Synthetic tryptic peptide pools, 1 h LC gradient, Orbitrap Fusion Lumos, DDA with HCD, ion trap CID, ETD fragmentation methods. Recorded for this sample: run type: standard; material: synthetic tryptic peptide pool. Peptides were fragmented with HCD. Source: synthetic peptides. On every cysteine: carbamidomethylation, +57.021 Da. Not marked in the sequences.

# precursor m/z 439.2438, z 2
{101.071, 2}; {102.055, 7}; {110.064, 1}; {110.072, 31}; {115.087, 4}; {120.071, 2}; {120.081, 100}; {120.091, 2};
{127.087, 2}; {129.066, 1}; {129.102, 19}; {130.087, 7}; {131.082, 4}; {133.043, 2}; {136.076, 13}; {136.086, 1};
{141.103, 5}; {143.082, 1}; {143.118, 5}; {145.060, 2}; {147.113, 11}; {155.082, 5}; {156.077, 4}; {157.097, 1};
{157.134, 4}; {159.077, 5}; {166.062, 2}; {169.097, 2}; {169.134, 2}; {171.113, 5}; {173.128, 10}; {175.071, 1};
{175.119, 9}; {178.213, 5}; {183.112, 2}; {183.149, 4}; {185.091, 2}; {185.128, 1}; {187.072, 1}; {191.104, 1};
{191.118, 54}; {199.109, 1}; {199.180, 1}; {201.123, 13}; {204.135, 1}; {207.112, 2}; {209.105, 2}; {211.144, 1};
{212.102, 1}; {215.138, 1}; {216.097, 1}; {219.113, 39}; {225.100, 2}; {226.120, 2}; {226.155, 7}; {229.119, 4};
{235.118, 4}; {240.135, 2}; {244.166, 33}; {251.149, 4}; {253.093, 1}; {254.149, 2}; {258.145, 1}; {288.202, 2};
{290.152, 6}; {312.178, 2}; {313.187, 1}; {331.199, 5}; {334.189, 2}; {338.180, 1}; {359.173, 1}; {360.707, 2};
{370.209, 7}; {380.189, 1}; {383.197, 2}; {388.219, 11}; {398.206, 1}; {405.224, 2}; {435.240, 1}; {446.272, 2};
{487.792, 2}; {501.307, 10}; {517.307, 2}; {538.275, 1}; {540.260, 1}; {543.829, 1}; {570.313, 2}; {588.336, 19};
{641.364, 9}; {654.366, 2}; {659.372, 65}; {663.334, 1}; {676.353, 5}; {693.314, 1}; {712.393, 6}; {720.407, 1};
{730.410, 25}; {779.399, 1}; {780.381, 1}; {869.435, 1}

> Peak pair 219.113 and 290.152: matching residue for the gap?
The step is 71.039; alanine (A) has residue mass 71.037 and matches it.

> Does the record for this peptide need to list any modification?
No, none.

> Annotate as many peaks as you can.
147.11 [y(1)], 244.17 [y(2)], 331.20 [y(3)], 388.22 [y(4)], 501.31 [y(5)], 588.34 [y(6)], 659.37 [y(7)], 730.41 [y(8)], 219.11 [b(2)], 290.15 [b(3)], 129.10 [y(1)-H2O], 130.09 [y(1)-NH3], 226.16 [y(2)-H2O], 313.19 [y(3)-H2O], 370.21 [y(4)-H2O], 641.36 [y(7)-H2O], 712.39 [y(8)-H2O], 359.17 [b(4)-H2O], 191.12 [a(2)], 115.09 [int AA-CO], 131.08 [int AS-CO], 143.08 [int AA], 143.12 [int IG-CO], 145.06 [int GS], 157.10 [int SP-CO], 159.08 [int AS], 171.11 [int IG], 173.13 [int SI-CO], 183.11 [int SI-H2O], 185.09 [int SP], 201.12 [int SI], 240.14 [int SIG-H2O], 258.15 [int SIG], 120.08 [immonium F]

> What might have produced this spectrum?
#1 FAASIGSPK [confident]

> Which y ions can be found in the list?
y1, y2, y3, y4, y5, y6, y7 and y8.

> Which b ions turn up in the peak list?
b2 and b3.

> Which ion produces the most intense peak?
You are looking at immonium F at m/z 120.081, which corresponds to the immonium ion of phenylalanine.

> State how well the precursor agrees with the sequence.
From the calculated m/z, 439.2425, an error of +2.9 ppm follows.